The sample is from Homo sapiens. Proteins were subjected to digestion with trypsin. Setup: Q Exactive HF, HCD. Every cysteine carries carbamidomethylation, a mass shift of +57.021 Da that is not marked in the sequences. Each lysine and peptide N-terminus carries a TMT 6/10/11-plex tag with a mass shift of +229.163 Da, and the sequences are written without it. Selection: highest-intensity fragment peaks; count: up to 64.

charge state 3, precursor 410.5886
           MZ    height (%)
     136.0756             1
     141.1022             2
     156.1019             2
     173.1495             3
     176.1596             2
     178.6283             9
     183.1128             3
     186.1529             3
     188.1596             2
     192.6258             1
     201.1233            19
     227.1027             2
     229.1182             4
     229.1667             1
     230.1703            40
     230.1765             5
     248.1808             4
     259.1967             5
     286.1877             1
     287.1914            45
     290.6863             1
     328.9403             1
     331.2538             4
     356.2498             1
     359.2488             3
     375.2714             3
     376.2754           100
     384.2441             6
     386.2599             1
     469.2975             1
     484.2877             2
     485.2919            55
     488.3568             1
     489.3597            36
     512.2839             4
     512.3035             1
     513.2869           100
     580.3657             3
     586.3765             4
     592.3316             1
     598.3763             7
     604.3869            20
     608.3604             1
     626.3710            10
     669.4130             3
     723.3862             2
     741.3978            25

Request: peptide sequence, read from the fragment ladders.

The precursor at m/z 410.5886 with charge 3+ has a neutral mass of 1228.744 Da.

Starting from water plus a proton (19.018), the y series reads from the C-terminus:
y1 376.2754: +357.2576 = K(+229.16)
y2 489.3597: +113.0843 = L/I
y3 604.3869: +115.0272 = D
Between the last y ion and the whole peptide (MH+): 625.36 = a gap of unknown composition

The b ladder begins at 1.007 (a proton) and is read from the N-terminus:
b1 287.1914: +286.1841 = G with the terminal +229.16
b2 384.2441: +97.0527 = P
b3 513.2869: +129.0428 = E
b4 626.3710: +113.0841 = L/I
b5 741.3978: +115.0268 = D
Last b ion to MH+ minus water: 470.34 = perhaps K(+229.16) + L/I (order unknown)

The matched sequence, GPEIDIK, has a theoretical mass of 1228.743 Da. The steps do not tell L from I, so the letters chosen there are not shown by the ladders.

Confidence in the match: very high
Fragment matches: y1 = 376.2754 | y2 = 489.3597 | y3 = 604.3869 | b1 = 287.1914 | b2 = 384.2441 | b3 = 513.2869 | b4 = 626.3710 | b5 = 741.3978 | y1-NH3 = 359.2488 | y3-H2O = 586.3765 | b4-H2O = 608.3604 | b5-H2O = 723.3862 | a1 = 259.1967 | a2 = 356.2498 | a3 = 485.2919 | a4 = 598.3763 | int ID-CO = 201.1233 | int PE = 227.1027 | int ID = 229.1182 | intact tag = 230.1703